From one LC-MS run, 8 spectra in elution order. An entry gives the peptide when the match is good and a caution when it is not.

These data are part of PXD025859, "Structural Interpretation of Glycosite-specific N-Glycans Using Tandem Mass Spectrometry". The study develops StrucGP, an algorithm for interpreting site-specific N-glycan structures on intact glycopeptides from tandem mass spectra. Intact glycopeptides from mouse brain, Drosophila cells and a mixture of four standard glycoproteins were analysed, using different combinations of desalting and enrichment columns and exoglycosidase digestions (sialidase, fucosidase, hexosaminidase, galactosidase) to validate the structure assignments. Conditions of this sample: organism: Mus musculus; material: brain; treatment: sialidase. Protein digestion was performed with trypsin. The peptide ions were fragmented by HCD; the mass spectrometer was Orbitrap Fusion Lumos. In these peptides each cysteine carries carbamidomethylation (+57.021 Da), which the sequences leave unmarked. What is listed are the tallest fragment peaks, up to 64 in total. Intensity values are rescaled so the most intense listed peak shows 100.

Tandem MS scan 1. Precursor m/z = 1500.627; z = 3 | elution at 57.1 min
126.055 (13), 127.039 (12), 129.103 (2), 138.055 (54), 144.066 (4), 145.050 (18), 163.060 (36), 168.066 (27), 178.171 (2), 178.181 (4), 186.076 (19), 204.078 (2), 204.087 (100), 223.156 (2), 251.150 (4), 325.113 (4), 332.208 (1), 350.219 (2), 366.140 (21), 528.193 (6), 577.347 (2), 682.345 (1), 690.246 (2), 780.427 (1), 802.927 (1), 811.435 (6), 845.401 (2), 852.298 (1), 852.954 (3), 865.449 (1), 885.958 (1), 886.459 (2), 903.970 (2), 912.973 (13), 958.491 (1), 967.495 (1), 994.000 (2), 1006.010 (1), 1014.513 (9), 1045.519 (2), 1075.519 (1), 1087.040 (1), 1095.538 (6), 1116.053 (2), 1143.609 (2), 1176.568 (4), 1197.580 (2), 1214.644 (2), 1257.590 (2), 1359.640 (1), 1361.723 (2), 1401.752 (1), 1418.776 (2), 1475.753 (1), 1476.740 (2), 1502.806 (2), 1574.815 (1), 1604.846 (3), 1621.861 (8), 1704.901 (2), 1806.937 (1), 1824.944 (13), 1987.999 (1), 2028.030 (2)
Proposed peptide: HLVNISLYAFNK with an N-glycan of about 3081 Da, composition not settled (confidence 0.90)
Ions assigned:
126.055 13 ?
127.039 12 ?
129.103 2 y1-18
138.055 54 oxonium HexNAc fragment
144.066 4 oxonium HexNAc fragment
145.050 18 ?
163.060 36 ?
168.066 27 oxonium HexNAc-2H2O
178.171 2 ?
178.181 4 ?
186.076 19 oxonium HexNAc-H2O
204.078 2 ?
204.087 100 oxonium HexNAc
223.156 2 a2
251.150 4 b2
325.113 4 ?
332.208 1 b3-18
350.219 2 b3
366.140 21 oxonium HexHexNAc
528.193 6 oxonium Hex2HexNAc
577.347 2 b5
682.345 1 ?
690.246 2 ?
780.427 1 ?
802.927 1 ?
811.435 6 Y1^2+
845.401 2 ?
852.298 1 ?
852.954 3 ?
865.449 1 ?
885.958 1 ?
886.459 2 ?
903.970 2 ?
912.973 13 Y2^2+
958.491 1 ?
967.495 1 ?
994.000 2 Y3^2+
1006.010 1 ?
1014.513 9 ?
1045.519 2 ?
1075.519 1 ?
1087.040 1 ?
1095.538 6 ?
1116.053 2 ?
1143.609 2 ?
1176.568 4 ?
1197.580 2 ?
1214.644 2 ?
1257.590 2 ?
1359.640 1 ?
1361.723 2 ?
1401.752 1 ?
1418.776 2 Y0
1475.753 1 ?
1476.740 2 ?
1502.806 2 ?
1574.815 1 ?
1604.846 3 ?
1621.861 8 Y1
1704.901 2 ?
1806.937 1 ?
1824.944 13 Y2
1987.999 1 ?
2028.030 2 ?

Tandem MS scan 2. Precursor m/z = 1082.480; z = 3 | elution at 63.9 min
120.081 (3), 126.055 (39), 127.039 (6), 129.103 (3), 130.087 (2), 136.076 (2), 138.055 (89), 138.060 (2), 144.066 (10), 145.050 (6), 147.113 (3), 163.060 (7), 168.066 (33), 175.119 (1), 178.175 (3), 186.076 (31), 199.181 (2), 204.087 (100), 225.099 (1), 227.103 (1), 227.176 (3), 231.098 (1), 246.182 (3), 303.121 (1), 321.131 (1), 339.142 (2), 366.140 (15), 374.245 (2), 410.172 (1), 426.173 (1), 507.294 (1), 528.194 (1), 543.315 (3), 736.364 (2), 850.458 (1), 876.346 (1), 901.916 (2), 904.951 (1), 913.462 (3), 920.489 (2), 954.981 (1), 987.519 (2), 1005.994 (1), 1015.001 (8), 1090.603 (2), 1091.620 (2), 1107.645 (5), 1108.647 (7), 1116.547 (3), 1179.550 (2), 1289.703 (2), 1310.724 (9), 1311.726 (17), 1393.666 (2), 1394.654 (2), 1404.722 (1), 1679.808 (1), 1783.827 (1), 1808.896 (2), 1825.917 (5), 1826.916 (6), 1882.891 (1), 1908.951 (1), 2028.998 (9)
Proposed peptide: LLFFDNYEHN[Glycan:HexNAc3Hex5]TSVVK (confidence 0.90)
PTMs: an N-glycan of composition HexNAc3Hex5 on N10; Matched intensity: 69%; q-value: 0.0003
Ions assigned:
120.081 3 F immonium
126.055 39 ?
127.039 6 ?
129.103 3 y1-18
130.087 2 y1-17
136.076 2 Y immonium
138.055 89 oxonium HexNAc fragment
138.060 2 ?
144.066 10 oxonium HexNAc fragment
145.050 6 ?
147.113 3 y1
163.060 7 ?
168.066 33 oxonium HexNAc-2H2O
175.119 1 ?
178.175 3 ?
186.076 31 oxonium HexNAc-H2O
199.181 2 a2
204.087 100 oxonium HexNAc
225.099 1 ?
227.103 1 ?
227.176 3 b2
231.098 1 ?
246.182 3 y2
303.121 1 ?
321.131 1 ?
339.142 2 ?
366.140 15 oxonium HexHexNAc
374.245 2 b3
410.172 1 internal FFD
426.173 1 ?
507.294 1 ?
528.194 1 oxonium Hex2HexNAc
543.315 3 ?
736.364 2 ?
850.458 1 ?
876.346 1 ?
901.916 2 ?
904.951 1 ?
913.462 3 ?
920.489 2 ?
954.981 1 ?
987.519 2 ?
1005.994 1 ?
1015.001 8 Y1^2+
1090.603 2 ?
1091.620 2 ?
1107.645 5 ?
1108.647 7 ?
1116.547 3 Y2^2+
1179.550 2 b9
1289.703 2 ?
1310.724 9 ?
1311.726 17 ?
1393.666 2 ?
1394.654 2 ?
1404.722 1 ?
1679.808 1 b14
1783.827 1 ?
1808.896 2 ?
1825.917 5 Y0
1826.916 6 Y0 13C
1882.891 1 ?
1908.951 1 ?
2028.998 9 Y1

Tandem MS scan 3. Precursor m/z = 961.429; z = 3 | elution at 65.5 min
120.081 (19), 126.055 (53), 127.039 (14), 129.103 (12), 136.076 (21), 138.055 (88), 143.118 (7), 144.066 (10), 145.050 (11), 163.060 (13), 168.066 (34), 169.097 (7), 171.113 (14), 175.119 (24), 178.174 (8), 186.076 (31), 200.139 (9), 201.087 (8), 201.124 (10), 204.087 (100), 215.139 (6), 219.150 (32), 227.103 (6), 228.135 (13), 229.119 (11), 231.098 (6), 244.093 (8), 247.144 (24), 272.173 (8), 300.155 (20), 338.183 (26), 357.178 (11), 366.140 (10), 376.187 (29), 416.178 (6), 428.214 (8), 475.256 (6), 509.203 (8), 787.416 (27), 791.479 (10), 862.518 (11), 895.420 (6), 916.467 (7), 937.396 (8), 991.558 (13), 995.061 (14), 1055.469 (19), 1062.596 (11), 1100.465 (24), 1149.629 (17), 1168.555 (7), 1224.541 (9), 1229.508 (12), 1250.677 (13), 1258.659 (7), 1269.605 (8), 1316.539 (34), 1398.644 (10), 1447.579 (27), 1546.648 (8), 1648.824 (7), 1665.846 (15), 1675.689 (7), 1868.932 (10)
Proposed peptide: TAN[Glycan:HexNAc2Hex5]ETSAEAYNLLLR (confidence 0.90)
PTMs: an N-glycan of composition HexNAc2Hex5 on N3; Matched intensity: 40%; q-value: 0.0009; Species: Mus musculus
Ions assigned:
120.081 19 ?
126.055 53 ?
127.039 14 ?
129.103 12 ?
136.076 21 Y immonium
138.055 88 oxonium HexNAc fragment
143.118 7 ?
144.066 10 oxonium HexNAc fragment
145.050 11 ?
163.060 13 ?
168.066 34 oxonium HexNAc-2H2O
169.097 7 ?
171.113 14 ?
175.119 24 y1
178.174 8 ?
186.076 31 oxonium HexNAc-H2O
200.139 9 ?
201.087 8 ?
201.124 10 ?
204.087 100 oxonium HexNAc
215.139 6 ?
219.150 32 ?
227.103 6 ?
228.135 13 ?
229.119 11 ?
231.098 6 ?
244.093 8 ?
247.144 24 ?
272.173 8 ?
300.155 20 ?
338.183 26 ?
357.178 11 ?
366.140 10 oxonium HexHexNAc
376.187 29 ?
416.178 6 b4
428.214 8 ?
475.256 6 ?
509.203 8 ?
787.416 27 ?
791.479 10 y6
862.518 11 y7
895.420 6 ?
916.467 7 ?
937.396 8 ?
991.558 13 y8
995.061 14 ?
1055.469 19 ?
1062.596 11 y9
1100.465 24 ?
1149.629 17 y10
1168.555 7 ?
1224.541 9 ?
1229.508 12 ?
1250.677 13 y11
1258.659 7 ?
1269.605 8 ?
1316.539 34 ?
1398.644 10 ?
1447.579 27 ?
1546.648 8 ?
1648.824 7 ?
1665.846 15 Y0
1675.689 7 ?
1868.932 10 Y1

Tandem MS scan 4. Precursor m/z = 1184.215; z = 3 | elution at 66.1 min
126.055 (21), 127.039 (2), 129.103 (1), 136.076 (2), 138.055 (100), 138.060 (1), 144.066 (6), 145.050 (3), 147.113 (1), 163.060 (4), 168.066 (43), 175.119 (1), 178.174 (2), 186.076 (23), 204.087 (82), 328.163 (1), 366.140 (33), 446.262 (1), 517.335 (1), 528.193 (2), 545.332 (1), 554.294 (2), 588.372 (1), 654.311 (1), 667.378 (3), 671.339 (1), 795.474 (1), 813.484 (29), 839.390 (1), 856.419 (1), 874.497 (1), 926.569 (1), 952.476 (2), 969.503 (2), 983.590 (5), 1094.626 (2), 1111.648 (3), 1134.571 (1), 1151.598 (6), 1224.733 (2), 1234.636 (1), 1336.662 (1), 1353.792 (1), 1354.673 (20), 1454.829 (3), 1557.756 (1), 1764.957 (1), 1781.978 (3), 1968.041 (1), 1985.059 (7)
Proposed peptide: NNVTEIQGIPGAASGLIK plus an N-glycan near 1769 Da; its composition is open (confidence 0.90)
Ions assigned:
126.055 21 ?
127.039 2 ?
129.103 1 y1-18
136.076 2 ?
138.055 100 oxonium HexNAc fragment
138.060 1 ?
144.066 6 oxonium HexNAc fragment
145.050 3 ?
147.113 1 y1
163.060 4 ?
168.066 43 oxonium HexNAc-2H2O
175.119 1 ?
178.174 2 ?
186.076 23 oxonium HexNAc-H2O
204.087 82 oxonium HexNAc
328.163 1 b3
366.140 33 oxonium HexHexNAc
446.262 1 ?
517.335 1 y5
528.193 2 oxonium Hex2HexNAc
545.332 1 ?
554.294 2 ?
588.372 1 y6
654.311 1 b6-17
667.378 3 ?
671.339 1 b6
795.474 1 y9-18
813.484 29 y9
839.390 1 b8-17
856.419 1 b8
874.497 1 ?
926.569 1 y10
952.476 2 b9-17
969.503 2 b9
983.590 5 y11
1094.626 2 y12-17
1111.648 3 y12
1134.571 1 ?
1151.598 6 ?
1224.733 2 y13
1234.636 1 ?
1336.662 1 ?
1353.792 1 ?
1354.673 20 ?
1454.829 3 y15
1557.756 1 ?
1764.957 1 ?
1781.978 3 Y0
1968.041 1 ?
1985.059 7 Y1

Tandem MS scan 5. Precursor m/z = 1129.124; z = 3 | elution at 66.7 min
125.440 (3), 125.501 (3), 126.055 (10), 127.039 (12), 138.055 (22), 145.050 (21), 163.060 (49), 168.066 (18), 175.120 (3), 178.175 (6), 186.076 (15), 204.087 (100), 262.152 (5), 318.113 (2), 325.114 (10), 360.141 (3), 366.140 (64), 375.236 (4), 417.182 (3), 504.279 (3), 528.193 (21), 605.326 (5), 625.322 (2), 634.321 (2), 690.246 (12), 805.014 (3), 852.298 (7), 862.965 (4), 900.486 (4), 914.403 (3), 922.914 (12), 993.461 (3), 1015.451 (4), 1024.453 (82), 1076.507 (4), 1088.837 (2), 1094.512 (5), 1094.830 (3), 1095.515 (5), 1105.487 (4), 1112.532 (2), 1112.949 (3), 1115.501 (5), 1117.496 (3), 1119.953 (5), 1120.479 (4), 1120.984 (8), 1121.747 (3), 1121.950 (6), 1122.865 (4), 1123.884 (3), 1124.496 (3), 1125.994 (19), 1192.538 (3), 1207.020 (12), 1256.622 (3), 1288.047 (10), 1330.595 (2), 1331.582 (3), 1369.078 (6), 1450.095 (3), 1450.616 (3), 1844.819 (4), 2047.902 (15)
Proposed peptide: DAMVGN[Glycan:HexNAc2Hex7]YTCEVTELSR (confidence 0.90)
PTMs: an N-glycan of composition HexNAc2Hex7 on N6; Matched intensity: 66%; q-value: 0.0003; Species: Mus musculus
Ions assigned:
125.440 3 ?
125.501 3 ?
126.055 10 ?
127.039 12 ?
138.055 22 oxonium HexNAc fragment
145.050 21 ?
163.060 49 ?
168.066 18 oxonium HexNAc-2H2O
175.120 3 y1
178.175 6 ?
186.076 15 oxonium HexNAc-H2O
204.087 100 oxonium HexNAc
262.152 5 y2
318.113 2 b3
325.114 10 ?
360.141 3 ?
366.140 64 oxonium HexHexNAc
375.236 4 y3
417.182 3 b4
504.279 3 y4
528.193 21 oxonium Hex2HexNAc
605.326 5 y5
625.322 2 ?
634.321 2 ?
690.246 12 ?
805.014 3 Y3^3+
852.298 7 ?
862.965 4 ?
900.486 4 ?
914.403 3 ?
922.914 12 Y0^2+
993.461 3 y8
1015.451 4 ?
1024.453 82 Y1^2+
1076.507 4 y9-18
1088.837 2 ?
1094.512 5 y9
1094.830 3 ?
1095.515 5 y9 13C
1105.487 4 ?
1112.532 2 ?
1112.949 3 ?
1115.501 5 ?
1117.496 3 ?
1119.953 5 ?
1120.479 4 ?
1120.984 8 ?
1121.747 3 ?
1121.950 6 ?
1122.865 4 ?
1123.884 3 ?
1124.496 3 ?
1125.994 19 Y2^2+
1192.538 3 ?
1207.020 12 Y3^2+
1256.622 3 ?
1288.047 10 Y4^2+
1330.595 2 ?
1331.582 3 ?
1369.078 6 Y5^2+
1450.095 3 ?
1450.616 3 ?
1844.819 4 Y0
2047.902 15 Y1

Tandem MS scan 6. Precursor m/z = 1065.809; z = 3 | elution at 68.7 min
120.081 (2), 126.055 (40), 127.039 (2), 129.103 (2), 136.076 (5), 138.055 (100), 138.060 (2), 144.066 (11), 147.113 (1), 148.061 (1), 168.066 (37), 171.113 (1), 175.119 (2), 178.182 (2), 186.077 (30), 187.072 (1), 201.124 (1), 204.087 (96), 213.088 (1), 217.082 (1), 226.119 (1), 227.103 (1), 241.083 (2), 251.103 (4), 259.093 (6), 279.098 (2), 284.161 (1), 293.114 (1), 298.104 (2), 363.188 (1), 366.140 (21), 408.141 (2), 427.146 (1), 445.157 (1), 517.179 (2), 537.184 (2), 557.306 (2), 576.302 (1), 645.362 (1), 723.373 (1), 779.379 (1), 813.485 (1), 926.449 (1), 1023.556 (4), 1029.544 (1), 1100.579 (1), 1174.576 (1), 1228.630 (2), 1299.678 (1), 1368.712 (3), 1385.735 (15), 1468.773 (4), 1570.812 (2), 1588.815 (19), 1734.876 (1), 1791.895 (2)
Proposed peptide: LSTLTFFN[Glycan:HexNAc5Hex4Fuc1]VSEK (confidence 0.90)
PTMs: an N-glycan of composition HexNAc5Hex4Fuc1 on N8; Matched intensity: 77%; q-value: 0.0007
Ions assigned:
120.081 2 F immonium
126.055 40 ?
127.039 2 ?
129.103 2 y1-18
136.076 5 ?
138.055 100 oxonium HexNAc fragment
138.060 2 ?
144.066 11 oxonium HexNAc fragment
147.113 1 y1
148.061 1 ?
168.066 37 oxonium HexNAc-2H2O
171.113 1 ?
175.119 2 ?
178.182 2 ?
186.077 30 oxonium HexNAc-H2O
187.072 1 ?
201.124 1 b2
204.087 96 oxonium HexNAc
213.088 1 ?
217.082 1 internal SE
226.119 1 ?
227.103 1 ?
241.083 2 ?
251.103 4 ?
259.093 6 ?
279.098 2 ?
284.161 1 b3-18
293.114 1 ?
298.104 2 ?
363.188 1 y3
366.140 21 oxonium HexHexNAc
408.141 2 ?
427.146 1 ?
445.157 1 ?
517.179 2 ?
537.184 2 ?
557.306 2 ?
576.302 1 y5
645.362 1 b6-18
723.373 1 y6
779.379 1 ?
813.485 1 ?
926.449 1 ?
1023.556 4 b9
1029.544 1 ?
1100.579 1 ?
1174.576 1 ?
1228.630 2 ?
1299.678 1 ?
1368.712 3 ?
1385.735 15 Y0
1468.773 4 ?
1570.812 2 ?
1588.815 19 Y1
1734.876 1 Y1+Fuc
1791.895 2 Y2

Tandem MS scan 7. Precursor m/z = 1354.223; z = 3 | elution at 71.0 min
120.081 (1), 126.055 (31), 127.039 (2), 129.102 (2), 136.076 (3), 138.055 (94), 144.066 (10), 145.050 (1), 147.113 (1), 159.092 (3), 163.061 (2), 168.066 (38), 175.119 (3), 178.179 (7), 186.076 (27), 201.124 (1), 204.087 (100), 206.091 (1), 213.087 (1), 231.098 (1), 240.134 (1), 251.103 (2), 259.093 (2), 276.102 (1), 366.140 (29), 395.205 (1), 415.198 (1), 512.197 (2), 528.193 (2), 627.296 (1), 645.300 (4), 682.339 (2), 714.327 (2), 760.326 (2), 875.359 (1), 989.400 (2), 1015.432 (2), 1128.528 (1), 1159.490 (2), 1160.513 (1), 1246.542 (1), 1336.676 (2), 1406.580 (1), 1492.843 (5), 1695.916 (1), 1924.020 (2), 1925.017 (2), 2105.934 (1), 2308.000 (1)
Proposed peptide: no confident match

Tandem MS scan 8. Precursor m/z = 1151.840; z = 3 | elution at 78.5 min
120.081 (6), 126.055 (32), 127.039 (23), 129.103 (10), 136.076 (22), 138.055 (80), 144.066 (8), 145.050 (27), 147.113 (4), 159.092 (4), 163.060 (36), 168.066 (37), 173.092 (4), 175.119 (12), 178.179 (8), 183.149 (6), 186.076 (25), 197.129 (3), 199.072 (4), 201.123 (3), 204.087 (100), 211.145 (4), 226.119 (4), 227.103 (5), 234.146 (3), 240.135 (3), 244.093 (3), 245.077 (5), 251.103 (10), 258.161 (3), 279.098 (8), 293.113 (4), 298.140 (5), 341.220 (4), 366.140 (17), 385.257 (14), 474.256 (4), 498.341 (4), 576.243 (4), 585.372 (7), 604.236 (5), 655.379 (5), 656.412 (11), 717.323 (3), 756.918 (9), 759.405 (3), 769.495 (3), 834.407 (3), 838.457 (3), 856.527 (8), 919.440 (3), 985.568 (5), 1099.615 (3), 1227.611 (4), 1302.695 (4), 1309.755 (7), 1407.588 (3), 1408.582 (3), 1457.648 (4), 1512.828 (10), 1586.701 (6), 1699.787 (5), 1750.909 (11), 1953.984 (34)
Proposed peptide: DYYPIN[Glycan:HexNAc2Hex8]ESLASLPLR (confidence 0.90)
PTMs: an N-glycan of composition HexNAc2Hex8 on N6; Matched intensity: 62%; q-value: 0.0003
Ions assigned:
120.081 6 ?
126.055 32 ?
127.039 23 ?
129.103 10 ?
136.076 22 Y immonium
138.055 80 oxonium HexNAc fragment
144.066 8 oxonium HexNAc fragment
145.050 27 ?
147.113 4 ?
159.092 4 ?
163.060 36 ?
168.066 37 oxonium HexNAc-2H2O
173.092 4 ?
175.119 12 y1
178.179 8 ?
183.149 6 internal PI-28
186.076 25 oxonium HexNAc-H2O
197.129 3 ?
199.072 4 ?
201.123 3 internal SL
204.087 100 oxonium HexNAc
211.145 4 internal PI
226.119 4 ?
227.103 5 ?
234.146 3 ?
240.135 3 ?
244.093 3 internal NE
245.077 5 ?
251.103 10 a2
258.161 3 ?
279.098 8 b2
293.113 4 ?
298.140 5 ?
341.220 4 ?
366.140 17 oxonium HexHexNAc
385.257 14 y3
474.256 4 ?
498.341 4 y4
576.243 4 ?
585.372 7 y5
604.236 5 ?
655.379 5 y12^2+
656.412 11 y6
717.323 3 ?
756.918 9 ?
759.405 3 ?
769.495 3 y7
834.407 3 ?
838.457 3 ?
856.527 8 y8
919.440 3 ?
985.568 5 y9
1099.615 3 y10
1227.611 4 ?
1302.695 4 ?
1309.755 7 y12
1407.588 3 ?
1408.582 3 ?
1457.648 4 ?
1512.828 10 ?
1586.701 6 ?
1699.787 5 ?
1750.909 11 Y0
1953.984 34 Y1